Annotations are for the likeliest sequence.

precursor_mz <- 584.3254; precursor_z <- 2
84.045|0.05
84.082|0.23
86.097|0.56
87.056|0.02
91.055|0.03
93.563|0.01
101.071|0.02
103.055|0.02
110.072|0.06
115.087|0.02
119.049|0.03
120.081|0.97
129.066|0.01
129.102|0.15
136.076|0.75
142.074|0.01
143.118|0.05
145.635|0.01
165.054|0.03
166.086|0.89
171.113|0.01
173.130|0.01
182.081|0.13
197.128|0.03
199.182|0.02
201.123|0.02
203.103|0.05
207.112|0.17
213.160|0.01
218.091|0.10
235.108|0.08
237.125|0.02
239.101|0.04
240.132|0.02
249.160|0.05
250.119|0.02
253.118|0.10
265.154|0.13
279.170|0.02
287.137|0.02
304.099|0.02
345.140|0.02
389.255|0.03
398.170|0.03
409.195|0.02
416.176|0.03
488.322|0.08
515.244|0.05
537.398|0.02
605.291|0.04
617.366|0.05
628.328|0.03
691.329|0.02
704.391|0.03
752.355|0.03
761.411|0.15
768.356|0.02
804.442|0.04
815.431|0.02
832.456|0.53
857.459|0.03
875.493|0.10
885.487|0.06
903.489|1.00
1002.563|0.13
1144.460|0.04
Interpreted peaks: 166.086 [y_1 +F], 265.154 [y_2 +V], 389.255 [b_3 +KFL], 488.322 [b_4 +V], 617.366 [b_5 +E], 704.391 [b_6 +S], 761.411 [b_7 +G], 832.456 [b_8 +A], 903.489 [b_9 +A], 1002.563 [b_10 +V], 815.431 [b_8-NH3], 885.487 [b_9-H2O], 875.493 [a_9], 101.071 [GA-CO internal], 129.066 [GA internal], 143.118 [AV-CO internal], 171.113 [AV internal], 213.160 [LV internal], 287.137 [SGAA internal], 345.140 [ESGA internal], 84.045 [immonium E-H2O], 84.082 [immonium K-NH3], 86.097 [immonium L/I], 120.081 [immonium F]
Rank 1: KFLVESGAAVF 99%
Precursor mass error: +2.3 ppm
Backbone bonds with an ion: 8 of 10
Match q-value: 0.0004
Neutral mass: 1166.636 Da
Order not fixed by the main ion series: K1-L3

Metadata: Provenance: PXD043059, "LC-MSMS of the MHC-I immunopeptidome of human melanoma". Material from Homo sapiens was analysed. Sample details: extract: MHC class I immunoprecipitated peptides. These peptides were analyzed without prior protease digestion. Instrument of acquisition: orbitrap.